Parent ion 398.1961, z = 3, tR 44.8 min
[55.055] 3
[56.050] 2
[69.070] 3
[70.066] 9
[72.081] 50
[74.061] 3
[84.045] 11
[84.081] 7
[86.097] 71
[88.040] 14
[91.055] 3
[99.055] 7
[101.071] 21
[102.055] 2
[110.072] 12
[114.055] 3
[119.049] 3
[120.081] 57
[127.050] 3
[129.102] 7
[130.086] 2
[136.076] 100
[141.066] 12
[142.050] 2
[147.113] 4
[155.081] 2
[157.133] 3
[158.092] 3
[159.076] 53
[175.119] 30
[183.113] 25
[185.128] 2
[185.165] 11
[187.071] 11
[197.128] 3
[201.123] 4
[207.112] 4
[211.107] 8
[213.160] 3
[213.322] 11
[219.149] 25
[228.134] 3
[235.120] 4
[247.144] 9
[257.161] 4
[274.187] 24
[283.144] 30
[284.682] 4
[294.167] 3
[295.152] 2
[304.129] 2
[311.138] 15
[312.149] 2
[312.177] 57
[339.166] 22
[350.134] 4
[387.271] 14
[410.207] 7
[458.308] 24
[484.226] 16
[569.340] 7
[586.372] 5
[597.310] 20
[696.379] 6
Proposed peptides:
  DAYFVLGDHR	99%
PTMs: none
Precursor error: -0.7 ppm
Bond coverage: 7 of 9
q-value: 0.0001
Residues the ladder does not order: D1-A2, G7-D8
Peak labels: 72.081 imm. V; 86.097 imm. L/I; 88.040 a1; 110.072 imm. H; 120.081 imm. F; 136.076 imm. Y; 158.092 y1-NH3; 159.076 a2; 175.119 y1; 185.165 internal VL-CO; 187.071 b2; 213.160 internal VL; 219.149 internal FV-CO; 247.144 internal FV; 283.144 internal YF-CO; 294.167 y2-H2O; 295.152 y2-NH3; 311.138 internal YF; 312.177 y2; 350.134 b3; 410.207 internal YFV; 484.226 y4; 597.310 y5; 696.379 y6

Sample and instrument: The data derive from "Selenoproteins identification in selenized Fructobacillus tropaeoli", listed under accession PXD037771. The sample analysed here came from Fructobacillus tropaeoli. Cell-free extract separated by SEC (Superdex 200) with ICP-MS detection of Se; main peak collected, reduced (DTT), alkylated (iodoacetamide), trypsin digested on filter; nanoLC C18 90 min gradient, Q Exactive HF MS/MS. Sample conditions: strain: CRL 2034; material: cell-free extract; medium: MRSf; time: 24 h growth; extract: size-exclusion chromatography selenium peak fraction, trypsin digest. Enzyme: trypsin. Data were collected with HCD fragmentation on Q Exactive HF.